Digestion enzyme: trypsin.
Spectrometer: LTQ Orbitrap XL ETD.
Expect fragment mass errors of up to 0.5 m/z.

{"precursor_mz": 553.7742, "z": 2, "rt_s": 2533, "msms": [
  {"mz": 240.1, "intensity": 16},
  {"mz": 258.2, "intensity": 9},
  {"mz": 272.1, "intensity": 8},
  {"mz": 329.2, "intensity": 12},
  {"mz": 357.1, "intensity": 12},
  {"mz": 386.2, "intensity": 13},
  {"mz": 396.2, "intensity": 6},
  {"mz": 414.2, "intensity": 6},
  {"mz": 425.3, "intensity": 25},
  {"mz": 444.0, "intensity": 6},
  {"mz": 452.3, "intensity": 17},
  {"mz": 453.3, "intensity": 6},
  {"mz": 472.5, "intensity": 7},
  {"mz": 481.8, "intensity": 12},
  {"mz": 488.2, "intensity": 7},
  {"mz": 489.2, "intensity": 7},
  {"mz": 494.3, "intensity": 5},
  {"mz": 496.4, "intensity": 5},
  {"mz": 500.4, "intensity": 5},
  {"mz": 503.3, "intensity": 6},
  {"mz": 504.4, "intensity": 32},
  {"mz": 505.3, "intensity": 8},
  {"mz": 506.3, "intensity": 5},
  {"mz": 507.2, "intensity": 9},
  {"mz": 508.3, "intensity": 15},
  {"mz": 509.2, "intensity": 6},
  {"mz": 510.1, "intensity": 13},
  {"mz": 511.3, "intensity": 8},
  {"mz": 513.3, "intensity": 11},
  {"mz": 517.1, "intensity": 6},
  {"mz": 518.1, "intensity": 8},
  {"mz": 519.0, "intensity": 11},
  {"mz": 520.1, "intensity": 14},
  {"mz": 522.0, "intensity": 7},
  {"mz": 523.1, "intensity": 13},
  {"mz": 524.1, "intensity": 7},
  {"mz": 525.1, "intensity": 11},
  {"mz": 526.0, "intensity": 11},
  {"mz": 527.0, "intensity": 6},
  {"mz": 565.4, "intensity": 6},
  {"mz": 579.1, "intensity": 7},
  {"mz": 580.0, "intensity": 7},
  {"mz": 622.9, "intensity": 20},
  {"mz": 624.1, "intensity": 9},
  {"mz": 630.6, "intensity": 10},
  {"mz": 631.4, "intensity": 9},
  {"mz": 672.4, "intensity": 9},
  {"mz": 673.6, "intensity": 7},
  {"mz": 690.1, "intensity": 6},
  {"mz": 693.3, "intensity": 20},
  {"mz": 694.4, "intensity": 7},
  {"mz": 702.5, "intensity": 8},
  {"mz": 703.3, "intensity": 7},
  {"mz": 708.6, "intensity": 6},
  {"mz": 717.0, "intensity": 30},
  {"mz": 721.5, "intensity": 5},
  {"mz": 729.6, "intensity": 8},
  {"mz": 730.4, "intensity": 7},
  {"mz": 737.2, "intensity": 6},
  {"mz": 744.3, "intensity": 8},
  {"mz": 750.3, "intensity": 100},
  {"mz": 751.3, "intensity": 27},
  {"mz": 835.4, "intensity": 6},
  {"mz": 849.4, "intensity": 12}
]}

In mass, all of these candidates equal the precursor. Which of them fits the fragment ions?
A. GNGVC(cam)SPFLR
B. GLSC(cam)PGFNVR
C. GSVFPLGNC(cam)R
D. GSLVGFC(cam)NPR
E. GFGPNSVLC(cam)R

It's D: GSLVGFC(cam)NPR. Counting the matched b and y ions gives 3 for A, 4 for B, 4 for C, 13 for D and 1 for E.

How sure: 99%
Matched peaks: {"750.3": "y6", "751.3": "y6 isotope", "425.3": "y7++", "693.3": "y5", "240.1": "b3-H2O", "386.2": "y3", "849.4": "y7", "329.2": "a4", "481.8": "y8++", "357.1": "b4", "525.1": "y9++", "258.2": "b3", "272.1": "y2", "694.4": "y5 isotope", "835.4": "b8", "414.2": "b5", "396.2": "b5-H2O"}